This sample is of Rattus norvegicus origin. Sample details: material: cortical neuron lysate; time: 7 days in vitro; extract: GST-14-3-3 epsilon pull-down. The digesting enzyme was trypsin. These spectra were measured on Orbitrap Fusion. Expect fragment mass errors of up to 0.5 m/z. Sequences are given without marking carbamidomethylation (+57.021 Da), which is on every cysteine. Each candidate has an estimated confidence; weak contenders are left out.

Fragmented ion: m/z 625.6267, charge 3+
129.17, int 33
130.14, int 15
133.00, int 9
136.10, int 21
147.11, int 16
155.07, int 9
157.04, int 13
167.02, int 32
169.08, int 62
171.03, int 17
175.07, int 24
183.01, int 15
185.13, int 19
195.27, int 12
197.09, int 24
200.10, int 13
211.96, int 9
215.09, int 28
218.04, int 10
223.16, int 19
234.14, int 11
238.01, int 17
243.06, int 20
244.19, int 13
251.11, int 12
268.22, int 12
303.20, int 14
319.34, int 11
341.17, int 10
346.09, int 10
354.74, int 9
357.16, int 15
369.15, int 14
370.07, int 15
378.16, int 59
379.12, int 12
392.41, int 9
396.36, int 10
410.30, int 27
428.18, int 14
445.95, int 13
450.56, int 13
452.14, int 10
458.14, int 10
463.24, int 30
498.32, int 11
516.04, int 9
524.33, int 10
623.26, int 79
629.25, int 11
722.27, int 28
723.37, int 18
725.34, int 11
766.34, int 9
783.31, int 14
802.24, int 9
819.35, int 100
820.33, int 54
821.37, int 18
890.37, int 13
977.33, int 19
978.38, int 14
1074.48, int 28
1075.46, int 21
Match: IEGSNGAATPSAPVCGSGSR
Estimated confidence: almost certain, 99%
PTMs: only the fixed ones | Formula: C74H123N25O30S | Precursor error: -0.3 ppm | Cleavages seen: 10 of 19 | Taxon: Rattus norvegicus | Precursor neutral mass: 1873.858 Da | Order not shown by the fragments: I1-E2, G3-A7, A8-T9, G16-S19
What each peak is: 157.04 y1-H2O, 175.07 y1, 215.09 a2, 243.06 b2, 369.15 b4-H2O, 410.30 y8++, 463.24 y5, 623.26 y6, 629.25 b7, 722.27 y7, 783.31 b9-H2O, 819.35 y8, 820.33 y8 isotope, 890.37 y9, 977.33 y10, 978.38 y10 isotope, 1074.48 y11, 1075.46 y11 isotope